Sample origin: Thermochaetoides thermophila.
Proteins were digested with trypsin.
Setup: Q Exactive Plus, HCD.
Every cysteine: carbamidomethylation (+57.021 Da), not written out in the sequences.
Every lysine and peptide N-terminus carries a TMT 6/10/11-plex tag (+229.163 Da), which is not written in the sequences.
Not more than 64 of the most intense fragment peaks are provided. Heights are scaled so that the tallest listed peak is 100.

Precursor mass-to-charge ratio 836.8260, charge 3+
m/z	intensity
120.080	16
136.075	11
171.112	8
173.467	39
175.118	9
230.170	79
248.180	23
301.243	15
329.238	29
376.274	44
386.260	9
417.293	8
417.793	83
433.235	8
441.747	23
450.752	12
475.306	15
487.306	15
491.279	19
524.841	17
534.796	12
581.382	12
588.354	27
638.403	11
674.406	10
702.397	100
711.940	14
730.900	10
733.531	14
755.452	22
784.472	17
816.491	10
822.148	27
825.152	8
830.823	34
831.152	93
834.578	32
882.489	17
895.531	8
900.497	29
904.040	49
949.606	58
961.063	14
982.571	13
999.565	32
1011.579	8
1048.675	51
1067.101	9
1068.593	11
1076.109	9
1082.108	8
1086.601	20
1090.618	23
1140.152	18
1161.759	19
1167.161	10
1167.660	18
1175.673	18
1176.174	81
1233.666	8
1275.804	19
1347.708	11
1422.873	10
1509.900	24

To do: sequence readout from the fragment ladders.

Precursor m/z 836.8260 at 3+ works out to 2507.456 Da neutral mass.

y ladder as read from the C-terminus, with water plus a proton (19.018) as the base:
y1 376.274: +357.256 = K(+229.16)
y2 733.531: +357.257 = K(+229.16)
y3 834.578: +101.047 = T
y4 949.606: +115.028 = D
y5 1048.675: +99.069 = V
y6 1161.759: +113.084 = L/I
y7 1275.804: +114.045 = N
y8 1422.873: +147.069 = F
y9 1509.900: +87.027 = S
MH+ - last y ion: 998.56 = a gap, not read here

b series, reading in from the N-terminus, initial value a proton (1.007):
b1 329.238: +328.231 = V with the terminal +229.16
b2 386.260: +57.022 = G
b3 487.306: +101.046 = T
b4 588.354: +101.048 = T
b5 702.397: +114.043 = N
b7 900.497: +198.100 = a gap, perhaps P + T
b8 999.565: +99.068 = V
b9 1086.601: +87.036 = S
b10 1233.666: +147.065 = F
b11 1347.708: +114.042 = N

Sequence with mass gaps: VGTTN<gap 198.100>VSFNLVDTKK. L = Leu or Ile.

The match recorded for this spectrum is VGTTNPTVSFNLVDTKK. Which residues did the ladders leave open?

198.100 = PT (calculated 198.100)
The peptide's calculated mass is 2507.457 Da.

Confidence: very strong
Annotation: 376.27 y1; 733.53 y2; 834.58 y3; 417.79 y3++; 949.61 y4; 475.31 y4++; 1048.68 y5; 524.84 y5++; 1161.76 y6; 581.38 y6++; 1275.80 y7; 638.40 y7++; 1422.87 y8; 711.94 y8++; 1509.90 y9; 755.45 y9++; 904.04 y12++; 961.06 y13++; 1011.58 y14++; 1090.62 y16++; 329.24 b1; 386.26 b2; 487.31 b3; 588.35 b4; 702.40 b5; 900.50 b7; 999.57 b8; 1086.60 b9; 1233.67 b10; 1347.71 b11; 1067.10 b16++; 895.53 y12-NH3++; 1082.11 y16-NH3++; 882.49 b7-H2O; 1068.59 b9-H2O; 301.24 a1; 674.41 a5; 830.82 precursor-H2O+++; 831.15 precursor-NH3+++; 120.08 imm(F); 230.17 tag ion